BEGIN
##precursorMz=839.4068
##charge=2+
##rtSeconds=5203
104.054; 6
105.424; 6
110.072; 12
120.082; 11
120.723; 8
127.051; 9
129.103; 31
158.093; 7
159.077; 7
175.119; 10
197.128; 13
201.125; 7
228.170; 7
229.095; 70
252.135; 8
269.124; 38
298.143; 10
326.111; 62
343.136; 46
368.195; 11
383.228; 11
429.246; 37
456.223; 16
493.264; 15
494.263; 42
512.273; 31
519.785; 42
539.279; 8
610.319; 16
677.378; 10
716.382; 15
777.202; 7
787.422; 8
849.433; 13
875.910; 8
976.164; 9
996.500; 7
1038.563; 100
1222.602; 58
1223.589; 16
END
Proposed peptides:
  (cam)-NGNLPEFGDAISTASK | long shot
Neutral mass: 1676.799 Da
Fragment matches:
| m/z | ion |
|---|---|
| 493.264 | y5 |
| 677.378 | y7 |
| 849.433 | y9 |
| 996.500 | y10 |
| 1222.602 | y12 |
| 229.095 | b2 |
| 343.136 | b3 |
| 456.223 | b4 |
| 129.103 | y1-H2O |
| 326.111 | b3-NH3 |
| 120.082 | immonium F |

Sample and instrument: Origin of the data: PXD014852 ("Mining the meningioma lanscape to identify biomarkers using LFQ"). Species: Homo sapiens. Label-free global proteomics of surgically resected meningioma tissue and non-tumor controls (dura and arachnoid mater) from individual patients, analysed by WHO grade and radiological parameters to find prognostic markers. This deposit contains a single run from a meningioma tissue sample. Conditions of this sample: material: brain tumor tissue; clinical group: meningioma. The proteins were cleaved with trypsin. Data were collected with HCD fragmentation on Q Exactive.